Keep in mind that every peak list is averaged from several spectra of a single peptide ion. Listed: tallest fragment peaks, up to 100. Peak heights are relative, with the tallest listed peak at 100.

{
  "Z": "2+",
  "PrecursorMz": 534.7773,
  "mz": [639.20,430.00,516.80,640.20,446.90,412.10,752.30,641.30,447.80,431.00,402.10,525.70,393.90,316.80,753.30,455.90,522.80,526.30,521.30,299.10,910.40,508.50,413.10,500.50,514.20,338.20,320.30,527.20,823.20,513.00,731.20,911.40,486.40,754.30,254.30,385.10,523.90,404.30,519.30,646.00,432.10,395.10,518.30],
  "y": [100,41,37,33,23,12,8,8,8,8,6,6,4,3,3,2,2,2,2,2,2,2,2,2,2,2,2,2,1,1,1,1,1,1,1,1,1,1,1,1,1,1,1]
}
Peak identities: 639.20 y5; 752.30 y6 +I; 455.90 y8²⁺ +SA; 430.00 b5; 446.90 y8-H2O²⁺; 299.10 b4-H2O; 402.10 a5; 412.10 b5-H2O or y7²⁺; 525.70 prec-H2O²⁺; 431.00 b5 13C; 640.20 y5 13C; 753.30 y6 13C
Call: ASSAIPGFYR, probability 99%
Modified residues: none | Theoretical neutral mass: 1067.5400 Da | Share of listed intensity explained: 71% | Protein match: Uncharacterized protein YjjU (yjjU, P39407) | Position in protein: 162-171 | Taxon: Escherichia coli | Order taken from the database: A1-S2, S3-A4, P6-R10

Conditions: The sample comes from Escherichia coli. Fragmentation = CID. Fragment m/z values are accurate only to about 0.5.